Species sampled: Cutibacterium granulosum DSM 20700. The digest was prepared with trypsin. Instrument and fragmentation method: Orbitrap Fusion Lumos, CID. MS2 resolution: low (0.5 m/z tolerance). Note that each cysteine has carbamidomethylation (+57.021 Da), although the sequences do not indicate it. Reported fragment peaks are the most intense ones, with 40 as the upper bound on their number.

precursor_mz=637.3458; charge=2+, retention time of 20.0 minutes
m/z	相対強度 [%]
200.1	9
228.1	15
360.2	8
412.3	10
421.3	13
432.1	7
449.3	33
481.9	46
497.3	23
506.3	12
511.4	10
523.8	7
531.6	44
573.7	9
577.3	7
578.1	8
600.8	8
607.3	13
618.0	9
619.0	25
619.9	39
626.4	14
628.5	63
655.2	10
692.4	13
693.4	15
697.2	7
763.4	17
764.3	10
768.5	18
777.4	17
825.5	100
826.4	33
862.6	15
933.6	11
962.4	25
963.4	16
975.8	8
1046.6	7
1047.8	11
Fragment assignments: {"360.2": "y3", "421.3": "a4", "449.3": "b4", "481.9": "y9^2+", "497.3": "y4", "506.3": "b5", "531.6": "y10^2+", "577.3": "b6", "626.4": "y5", "628.5": "p-H2O^2+", "768.5": "y7", "777.4": "b8", "825.5": "y8", "826.4": "y8 isotope", "962.4": "y9", "963.4": "y9 isotope"}
Peptide call: VIVHGAAEHQGR
Match probability: 0.99
Modified residues: none | Chemical formula: C54H88N20O16 | Theoretical neutral mass: 1272.6687 Da | Precursor mass error: +6.5 ppm | Share of listed intensity explained: 62% | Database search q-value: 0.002 | From protein: Lysophospholipase (H641_07095, U1F8Y5) | Residues: 82-93 | Measured neutral mass: 1272.677 Da | Cleavage: one end was not made by the enzyme | Stretches of unproven order: V1-I2, Q10-R12